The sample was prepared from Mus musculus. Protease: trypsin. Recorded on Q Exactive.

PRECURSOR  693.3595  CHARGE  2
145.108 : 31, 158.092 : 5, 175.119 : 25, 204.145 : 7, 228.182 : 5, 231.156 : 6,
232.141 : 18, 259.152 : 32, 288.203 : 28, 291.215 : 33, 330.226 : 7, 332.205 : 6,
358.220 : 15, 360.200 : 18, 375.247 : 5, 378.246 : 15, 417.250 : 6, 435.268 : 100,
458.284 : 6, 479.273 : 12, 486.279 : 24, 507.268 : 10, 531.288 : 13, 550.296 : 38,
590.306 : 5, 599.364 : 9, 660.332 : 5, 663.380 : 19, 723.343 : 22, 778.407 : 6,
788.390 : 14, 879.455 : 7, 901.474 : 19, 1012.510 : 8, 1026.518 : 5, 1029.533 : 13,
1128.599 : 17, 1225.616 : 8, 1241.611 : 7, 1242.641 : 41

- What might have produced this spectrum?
  [iTRAQ4plex]-SQFTDLN[Deamidated]GSK[iTRAQ4plex] (very strong, 99%)

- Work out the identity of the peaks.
  whole tag (145.108), a_1 (204.145), b_1 (232.141), y_1 (291.215), a_2 (332.205), b_2 (360.200), y_2 (378.246), y_3 (435.268), a_3 (479.273), b_3 (507.268), y_4 (550.296), b_4-H2O (590.306), y_5 (663.380), b_5 (723.343), y_6 (778.407), y_7 (879.455), y_8 (1026.518)

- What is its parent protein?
  Cilia- and flagella-associated protein 95 (Cfap95, Q9CQC3), residues 185 to 194.